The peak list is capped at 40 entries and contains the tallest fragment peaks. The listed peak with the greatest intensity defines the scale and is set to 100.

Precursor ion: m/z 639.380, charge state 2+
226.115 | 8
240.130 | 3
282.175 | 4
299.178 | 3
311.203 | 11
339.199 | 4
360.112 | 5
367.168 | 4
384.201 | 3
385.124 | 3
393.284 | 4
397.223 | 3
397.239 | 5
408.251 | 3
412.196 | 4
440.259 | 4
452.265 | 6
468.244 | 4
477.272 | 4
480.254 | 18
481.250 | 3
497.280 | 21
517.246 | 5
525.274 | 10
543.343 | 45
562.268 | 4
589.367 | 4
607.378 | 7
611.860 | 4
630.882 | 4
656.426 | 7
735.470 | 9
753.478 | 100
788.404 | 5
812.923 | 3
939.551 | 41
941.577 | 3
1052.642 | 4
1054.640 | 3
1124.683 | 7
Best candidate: GPALWPLPLSVK
How sure: fairly confident
Mods: none
Molecular formula: C63H100N14O14
Calculated monoisotopic mass: 1276.7543 Da
Matched intensity: 69%
Cleavages seen: 5 of 11
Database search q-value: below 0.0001
Observed mass: 1276.745 Da
Residues whose order the peaks leave open: G1-A3, P8-K12
Peak assignments:
m/z 543.343: y5
m/z 656.426: y6
m/z 753.478: y7
m/z 939.551: y8
m/z 1052.642: y9
m/z 226.115: b3
m/z 339.199: b4
m/z 525.274: b5
m/z 735.470: y7-H2O
m/z 311.203: a4
m/z 497.280: a5
m/z 397.239: internal-PLSV
m/z 607.378: internal-PLPLSV

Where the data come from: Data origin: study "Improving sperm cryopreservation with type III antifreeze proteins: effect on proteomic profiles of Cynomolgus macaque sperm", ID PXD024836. Conditions of this sample: organism: Macaca fascicularis; material: sperm. The peptides come from proteins digested with trypsin. MS used: timsTOF Pro.